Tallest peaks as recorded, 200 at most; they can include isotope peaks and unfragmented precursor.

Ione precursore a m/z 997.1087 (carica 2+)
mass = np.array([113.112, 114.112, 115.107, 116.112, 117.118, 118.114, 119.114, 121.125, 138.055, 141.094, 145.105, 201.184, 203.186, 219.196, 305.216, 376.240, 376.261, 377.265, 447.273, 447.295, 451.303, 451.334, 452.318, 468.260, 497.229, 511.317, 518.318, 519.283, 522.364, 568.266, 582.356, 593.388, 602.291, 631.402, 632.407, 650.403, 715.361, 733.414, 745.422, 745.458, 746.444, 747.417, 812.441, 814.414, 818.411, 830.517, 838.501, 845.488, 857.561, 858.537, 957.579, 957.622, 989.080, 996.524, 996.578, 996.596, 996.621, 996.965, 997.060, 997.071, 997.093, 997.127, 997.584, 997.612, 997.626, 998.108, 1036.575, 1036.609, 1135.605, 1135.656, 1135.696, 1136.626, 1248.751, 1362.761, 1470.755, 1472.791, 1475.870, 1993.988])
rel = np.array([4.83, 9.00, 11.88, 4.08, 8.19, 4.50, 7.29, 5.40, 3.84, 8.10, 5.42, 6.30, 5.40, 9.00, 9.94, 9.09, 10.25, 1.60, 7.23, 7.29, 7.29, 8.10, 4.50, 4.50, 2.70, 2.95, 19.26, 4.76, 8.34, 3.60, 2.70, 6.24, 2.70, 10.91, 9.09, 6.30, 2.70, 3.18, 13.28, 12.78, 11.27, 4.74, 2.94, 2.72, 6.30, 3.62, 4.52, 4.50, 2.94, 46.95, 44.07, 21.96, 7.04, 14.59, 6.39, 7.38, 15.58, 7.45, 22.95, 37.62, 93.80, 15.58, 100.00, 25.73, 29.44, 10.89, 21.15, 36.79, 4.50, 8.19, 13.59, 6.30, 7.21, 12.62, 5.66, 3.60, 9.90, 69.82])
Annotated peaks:
| m/z | ion |
|---|---|
| 522.364 | y2 |
| 593.388 | y3 |
| 650.403 | y4 |
| 838.501 | y6 |
| 1036.609 | y8 |
| 1135.656 | y9 |
| 1248.751 | y10 |
| 1475.870 | y12 |
| 447.295 | b2 |
| 518.318 | b3 |
| 631.402 | b4 |
| 745.458 | b5 |
| 858.537 | b6 |
| 957.622 | b7 |
| 632.407 | y4-H2O |
| 305.216 | tag ion |
| 113.112 | reporter ion |
| 114.112 | reporter ion |
| 115.107 | reporter ion |
| 116.112 | reporter ion |
| 117.118 | reporter ion |
| 118.114 | reporter ion |
| 119.114 | reporter ion |
Putative peptide: [+304.2054]-AAALNIVPTSTGAAK[+304.2054]
Certainty: 0.99
Theoretical neutral mass: 1992.1829 Da; Mass error: +10.0 ppm; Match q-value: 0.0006; Measured neutral mass: 1992.203 Da; Order taken from the database: A1-A2, P8-T9, S10-T11, A14-K15

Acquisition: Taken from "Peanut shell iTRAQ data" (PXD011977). The origin of the sample is Arachis hypogaea. Sample details: run type: fraction series; material: shell; extract: high-pH reversed-phase peptide fraction; itraq channels: mixed treatment conditions. The proteins had been digested by trypsin. Acquisition instrument: TripleTOF 5600.